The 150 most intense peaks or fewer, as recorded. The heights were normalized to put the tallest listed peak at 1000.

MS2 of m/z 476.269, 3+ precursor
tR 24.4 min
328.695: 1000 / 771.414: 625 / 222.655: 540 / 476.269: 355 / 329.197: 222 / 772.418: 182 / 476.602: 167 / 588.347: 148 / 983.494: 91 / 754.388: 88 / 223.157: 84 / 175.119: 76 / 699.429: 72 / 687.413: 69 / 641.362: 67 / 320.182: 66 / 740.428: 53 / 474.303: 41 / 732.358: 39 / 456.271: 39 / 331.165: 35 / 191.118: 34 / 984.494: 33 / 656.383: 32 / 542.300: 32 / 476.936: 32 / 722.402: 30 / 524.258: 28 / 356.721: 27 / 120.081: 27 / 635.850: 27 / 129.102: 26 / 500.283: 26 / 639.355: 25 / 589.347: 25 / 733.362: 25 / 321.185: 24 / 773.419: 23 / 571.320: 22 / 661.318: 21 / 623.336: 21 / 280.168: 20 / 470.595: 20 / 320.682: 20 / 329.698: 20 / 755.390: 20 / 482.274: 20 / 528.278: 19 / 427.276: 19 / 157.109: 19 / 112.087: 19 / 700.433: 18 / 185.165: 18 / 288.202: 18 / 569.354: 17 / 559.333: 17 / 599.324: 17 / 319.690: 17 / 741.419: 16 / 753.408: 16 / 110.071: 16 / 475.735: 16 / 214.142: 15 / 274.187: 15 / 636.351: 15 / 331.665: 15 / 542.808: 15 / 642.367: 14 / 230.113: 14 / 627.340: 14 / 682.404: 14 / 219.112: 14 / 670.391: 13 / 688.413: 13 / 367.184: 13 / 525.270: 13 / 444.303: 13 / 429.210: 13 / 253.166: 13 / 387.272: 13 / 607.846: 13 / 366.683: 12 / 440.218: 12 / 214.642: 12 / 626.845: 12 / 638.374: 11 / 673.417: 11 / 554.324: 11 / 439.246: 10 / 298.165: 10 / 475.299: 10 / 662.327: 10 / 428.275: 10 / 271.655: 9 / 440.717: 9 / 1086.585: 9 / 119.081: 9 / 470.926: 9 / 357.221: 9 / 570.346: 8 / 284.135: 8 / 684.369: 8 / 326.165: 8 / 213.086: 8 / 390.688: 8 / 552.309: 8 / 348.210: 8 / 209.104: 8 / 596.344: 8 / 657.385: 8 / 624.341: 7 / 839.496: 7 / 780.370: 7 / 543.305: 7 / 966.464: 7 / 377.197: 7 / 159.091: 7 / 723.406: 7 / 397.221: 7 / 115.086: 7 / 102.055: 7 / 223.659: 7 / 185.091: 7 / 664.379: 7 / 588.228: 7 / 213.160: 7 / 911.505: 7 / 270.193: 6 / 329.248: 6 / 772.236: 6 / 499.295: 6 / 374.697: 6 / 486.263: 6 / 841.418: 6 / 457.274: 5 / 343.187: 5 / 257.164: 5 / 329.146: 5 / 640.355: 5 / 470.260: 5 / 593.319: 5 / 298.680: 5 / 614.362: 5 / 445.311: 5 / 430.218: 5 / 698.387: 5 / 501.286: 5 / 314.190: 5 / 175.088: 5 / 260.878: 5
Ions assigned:
175.119  y1 +R
444.303  y3 +LR
222.655  y3 2+
559.333  y4 +D
280.168  y4 2+
486.263  y8 2+
635.850  y10 2+ +WL
343.187  b2 +RW
456.271  b3 +L
569.354  b4 +I
656.383  b5 +S
328.695  b5 2+
771.414  b6 +D
983.494  b8 +PD
626.845  b10 2+ +LR
157.109  y1-H2O
314.190  y2-NH3
427.276  y3-NH3
214.142  y3-NH3 2+
542.300  y4-NH3
271.655  y4-NH3 2+
841.418  y7-NH3
627.340  y10-NH3 2+
326.165  b2-NH3
439.246  b3-NH3
638.374  b5-H2O
639.355  b5-NH3
319.690  b5-H2O 2+
320.182  b5-NH3 2+
753.408  b6-H2O
754.388  b6-NH3
966.464  b8-NH3
470.260  precursor-H2O 3+
470.595  precursor-NH3 3+
476.269  precursor 3+
185.091  internal DP-CO
213.086  internal DP
270.193  internal LR
482.274  internal PDLR
500.283  internal WLIS
112.087  immonium R-NH3
159.091  immonium W
223.157  y3 2+ 13C
223.659  y3 2+ 13C2
320.682  b5-NH3 2+ 13C
329.197  b5 2+ 13C
329.698  b5 2+ 13C2
428.275  y3-NH3 13C
445.311  y3 13C
457.274  b3 13C
470.926  precursor-NH3 3+ 13C
476.602  precursor 3+ 13C
476.936  precursor 3+ 13C2
501.286  internal WLIS 13C
543.305  y4-NH3 13C
636.351  y10 2+ 13C
640.355  b5-NH3 13C
657.385  b5 13C
755.390  b6-NH3 13C
772.418  b6 13C
773.419  b6 13C2
984.494  b8 13C
ID: RWLISDPDLRR (0.99)
Monoisotopic mass: 1425.7841 Da
Explained intensity: 74%
Bonds covered: 9 of 10
Protein match: Verru_Chthon cassette protein A (Amuc_0172, B2ULX2)
Measured neutral mass: 1425.785 Da
Stretches of unproven order: L9-R10
Probably co-isolated: VLKGQDVVNSIVR [z=3] - b2 213.160, y2 274.187, y3 387.272, y4 474.303, y5 588.347, b6 641.362, y6 687.413, b7 740.428, b8 839.496, y10 1086.585

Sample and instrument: This one is from Akkermansia muciniphila ATCC BAA-835. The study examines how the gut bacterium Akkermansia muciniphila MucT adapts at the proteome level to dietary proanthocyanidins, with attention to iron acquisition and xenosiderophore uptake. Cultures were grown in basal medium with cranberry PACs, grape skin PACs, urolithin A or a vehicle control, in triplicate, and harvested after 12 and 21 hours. Conditions of this sample: strain: MucT (ATCC BAA-835); material: cells; medium: basal medium; treatment: vehicle control; time: 21 h. Peptides were generated by digestion with trypsin. The instrument was Orbitrap Exploris 480, and the fragmentation method was HCD.